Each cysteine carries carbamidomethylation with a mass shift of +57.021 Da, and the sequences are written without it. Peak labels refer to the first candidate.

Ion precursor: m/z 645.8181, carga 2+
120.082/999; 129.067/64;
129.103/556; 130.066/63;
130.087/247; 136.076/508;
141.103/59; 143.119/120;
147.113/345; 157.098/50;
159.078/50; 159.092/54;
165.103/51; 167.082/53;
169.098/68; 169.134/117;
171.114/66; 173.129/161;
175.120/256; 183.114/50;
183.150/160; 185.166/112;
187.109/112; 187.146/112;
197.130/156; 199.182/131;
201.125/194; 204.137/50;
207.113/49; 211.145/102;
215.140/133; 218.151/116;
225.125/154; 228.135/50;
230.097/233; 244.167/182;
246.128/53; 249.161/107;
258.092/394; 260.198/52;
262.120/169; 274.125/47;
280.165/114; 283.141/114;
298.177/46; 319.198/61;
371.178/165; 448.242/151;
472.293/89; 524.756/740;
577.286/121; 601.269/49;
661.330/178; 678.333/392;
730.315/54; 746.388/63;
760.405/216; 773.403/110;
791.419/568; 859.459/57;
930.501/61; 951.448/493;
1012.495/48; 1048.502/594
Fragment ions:
  147.113 y1
  218.151 y2
  319.198 y3
  448.242 y4
  577.286 y5
  678.333 y6
  791.419 y7
  951.448 y8
  1048.502 y9
  524.756 y9^2
  129.103 y1-H2O
  130.087 y1-NH3
  201.125 y2-NH3
  773.403 y7-H2O
  225.125 b2-H2O
  215.140 a2
  371.178 internal IPC
  601.269 internal PCLTE
  730.315 internal PCLTEE
Candidate sequences:
#1 [Acetyl]-SIPCLTEETAK: 99%
Modified residues: acetylation on the N-terminus
Formula: C54H91N13O21S
Share of listed intensity explained: 46%
Bonds covered: 9 of 10
From protein: La protein 1 (LA1, Q93ZV7)
Protein positions: 2-12
Neutral mass: 1289.622 Da
Residues the ladder does not order: S1-I2

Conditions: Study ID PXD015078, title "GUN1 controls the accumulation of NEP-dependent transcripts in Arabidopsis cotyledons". The sample comes from Arabidopsis thaliana. Sample details: strain: Col-0; genotype: wild type; material: seedlings (cotyledons); treatment: lincomycin; time: 6 days after sowing; extract: soluble protein fraction. Digestion enzyme: trypsin. These spectra were measured on Q Exactive.